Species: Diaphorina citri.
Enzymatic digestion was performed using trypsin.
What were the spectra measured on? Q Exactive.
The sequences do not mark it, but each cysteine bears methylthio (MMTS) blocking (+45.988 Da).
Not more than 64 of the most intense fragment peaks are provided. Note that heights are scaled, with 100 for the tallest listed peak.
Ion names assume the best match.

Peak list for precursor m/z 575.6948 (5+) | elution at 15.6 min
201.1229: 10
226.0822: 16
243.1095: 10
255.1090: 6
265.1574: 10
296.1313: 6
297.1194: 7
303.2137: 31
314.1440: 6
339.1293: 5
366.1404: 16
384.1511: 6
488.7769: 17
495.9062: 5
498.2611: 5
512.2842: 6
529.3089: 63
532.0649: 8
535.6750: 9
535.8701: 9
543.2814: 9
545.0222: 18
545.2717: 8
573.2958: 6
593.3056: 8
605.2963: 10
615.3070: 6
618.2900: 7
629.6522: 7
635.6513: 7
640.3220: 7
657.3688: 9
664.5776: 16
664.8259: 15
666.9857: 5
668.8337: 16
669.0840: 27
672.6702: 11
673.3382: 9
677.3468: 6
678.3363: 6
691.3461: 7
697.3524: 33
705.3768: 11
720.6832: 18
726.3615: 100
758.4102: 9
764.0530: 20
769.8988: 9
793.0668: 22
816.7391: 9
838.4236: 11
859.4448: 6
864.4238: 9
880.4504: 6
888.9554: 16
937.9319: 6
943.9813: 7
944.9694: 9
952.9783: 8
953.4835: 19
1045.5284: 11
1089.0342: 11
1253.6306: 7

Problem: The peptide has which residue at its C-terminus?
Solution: Arginine, R.

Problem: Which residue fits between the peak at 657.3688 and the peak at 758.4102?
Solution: That is a gap of 101.0414, so it matches threonine (T) (residue mass 101.0477).

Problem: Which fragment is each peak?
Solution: {"303.2137": "y2 +KR", "529.3089": "y4 +PE", "265.1574": "y4++", "657.3688": "y5 +Q", "758.4102": "y6 +T", "543.2814": "y9++ +PET", "1253.6306": "y11 +PA", "705.3768": "y12++ +R", "769.8988": "y13++ +E", "838.4236": "y14++ +H", "888.9554": "y15++ +T", "952.9783": "y16++ +Q", "635.6513": "y16+++", "678.3363": "y17+++ +Q", "1045.5284": "y18++ +G", "697.3524": "y18+++", "1089.0342": "y19++ +S", "726.3615": "y19+++", "764.0530": "y20+++ +I", "793.0668": "y21+++ +S", "816.7391": "y22+++ +A", "498.2611": "b5", "668.8337": "b13++", "943.9813": "b18++", "629.6522": "b18+++", "672.6702": "b19+++ +E", "512.2842": "y4-NH3", "880.4504": "y15-NH3++", "953.4835": "b10-NH3", "201.1229": "SI internal", "243.1095": "QN internal", "314.1440": "QNA internal"}

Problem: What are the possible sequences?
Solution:
* ALQNASISGQQTHERPAPETTQPEKR (secure)

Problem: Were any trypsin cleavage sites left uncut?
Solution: No cut occurred after K25, so the count is 1.

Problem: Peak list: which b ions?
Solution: b5, b13, b18 and b19.

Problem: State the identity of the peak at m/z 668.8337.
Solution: The m/z 668.8337 peak is b13++, meaning the first 13 residues (ALQNASISGQQTH), charge 2+.